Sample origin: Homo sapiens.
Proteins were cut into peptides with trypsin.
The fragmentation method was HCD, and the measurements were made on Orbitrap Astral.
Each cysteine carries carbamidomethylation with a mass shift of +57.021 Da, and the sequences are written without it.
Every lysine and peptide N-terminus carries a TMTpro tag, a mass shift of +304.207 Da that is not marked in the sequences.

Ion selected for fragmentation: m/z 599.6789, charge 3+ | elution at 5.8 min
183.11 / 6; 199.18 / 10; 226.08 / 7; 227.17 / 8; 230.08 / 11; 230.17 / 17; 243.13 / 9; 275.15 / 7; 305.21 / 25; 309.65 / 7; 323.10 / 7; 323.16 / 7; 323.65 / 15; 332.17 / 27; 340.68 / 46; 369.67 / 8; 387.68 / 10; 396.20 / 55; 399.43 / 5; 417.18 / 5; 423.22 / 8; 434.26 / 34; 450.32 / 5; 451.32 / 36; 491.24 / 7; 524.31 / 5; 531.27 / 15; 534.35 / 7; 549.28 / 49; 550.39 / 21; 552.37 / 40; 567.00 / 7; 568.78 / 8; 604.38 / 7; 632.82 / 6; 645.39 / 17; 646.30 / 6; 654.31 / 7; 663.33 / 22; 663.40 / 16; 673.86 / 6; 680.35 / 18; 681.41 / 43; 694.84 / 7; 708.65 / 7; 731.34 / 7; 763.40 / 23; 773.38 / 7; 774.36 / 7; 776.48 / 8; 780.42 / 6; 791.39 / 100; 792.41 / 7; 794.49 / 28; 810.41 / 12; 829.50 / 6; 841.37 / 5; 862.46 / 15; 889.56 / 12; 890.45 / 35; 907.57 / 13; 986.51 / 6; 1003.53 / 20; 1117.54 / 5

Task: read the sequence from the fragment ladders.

The neutral mass of the precursor (m/z 599.6789, 3+) is 1796.015 Da.

y series read C-terminus first; origin at water plus a proton (19.018):
y1 451.32: +432.30 = K(+304.21)
y2 552.37: +101.05 = T
y3 681.41: +129.04 = E
y4 794.49: +113.08 = L/I
y5 907.57: +113.08 = L/I
Delta (MH+ - last y): 889.45 = residues not identified by this step

Take a proton (1.007) as the start and read the b series from the N-terminus:
b1 434.26: +433.25 = E with the terminal +304.21
b2 549.28: +115.02 = D
b3 663.33: +114.05 = N
b4 791.39: +128.06 = Q
b5 890.45: +99.06 = V
b6 1003.53: +113.08 = L/I

EDNQVLLETK is the matched peptide, and its calculated mass is 1796.018 Da. The ladders do not distinguish L from I.

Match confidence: 99%
Fragment annotation:
199.18  internal LL-28
227.17  internal LL
230.08  internal DN
243.13  internal LE
305.21  cleaved tag
434.26  b1
451.32  y1
531.27  b2-18
534.35  y2-18
549.28  b2
552.37  y2
646.30  b3-17
663.33  b3
663.40  y3-18
681.41  y3
773.38  b4-18
774.36  b4-17
776.48  y4-18
791.39  b4
794.49  y4
862.46  a5
889.56  y5-18
890.45  b5
907.57  y5
986.51  b6-17
1003.53  b6